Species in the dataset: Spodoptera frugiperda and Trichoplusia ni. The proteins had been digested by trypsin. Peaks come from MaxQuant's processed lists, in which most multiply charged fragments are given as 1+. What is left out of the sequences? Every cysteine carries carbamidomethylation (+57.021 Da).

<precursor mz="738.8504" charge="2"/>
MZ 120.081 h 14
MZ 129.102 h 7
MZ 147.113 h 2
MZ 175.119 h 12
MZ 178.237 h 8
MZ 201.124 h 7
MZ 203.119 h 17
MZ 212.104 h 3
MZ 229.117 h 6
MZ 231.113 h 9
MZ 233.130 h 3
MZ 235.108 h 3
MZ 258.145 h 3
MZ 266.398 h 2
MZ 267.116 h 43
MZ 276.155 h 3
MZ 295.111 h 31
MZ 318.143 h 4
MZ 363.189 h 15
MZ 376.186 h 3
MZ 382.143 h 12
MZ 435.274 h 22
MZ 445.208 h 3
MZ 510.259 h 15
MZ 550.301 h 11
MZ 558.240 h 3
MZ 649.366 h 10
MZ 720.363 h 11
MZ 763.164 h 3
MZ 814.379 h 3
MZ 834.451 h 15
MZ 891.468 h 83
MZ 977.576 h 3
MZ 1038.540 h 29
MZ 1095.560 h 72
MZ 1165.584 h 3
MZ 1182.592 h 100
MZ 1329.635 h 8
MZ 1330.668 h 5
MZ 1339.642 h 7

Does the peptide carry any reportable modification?
Yep: oxidation on M1.

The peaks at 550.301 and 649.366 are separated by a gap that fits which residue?
Gap of 99.065 observed, consistent with residue mass 99.068 for valine (V).

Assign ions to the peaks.
m/z 175.12: y1
m/z 435.27: y3
m/z 550.30: y4
m/z 649.37: y5
m/z 834.45: y7
m/z 891.47: y8
m/z 1038.54: y9
m/z 1095.56: y10
m/z 1182.59: y11
m/z 295.11: b2
m/z 382.14: b3
m/z 231.11: b2-CH4SO
m/z 318.14: b3-CH4SO
m/z 267.12: a2
m/z 235.11: int(FS)
m/z 376.19: int(DFI)
m/z 120.08: immonium F

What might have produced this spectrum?
M(+15.99)FSGFGGQVDFIR, 99%

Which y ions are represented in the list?
y1, y3, y4, y5, y7, y8, y9, y10 and y11.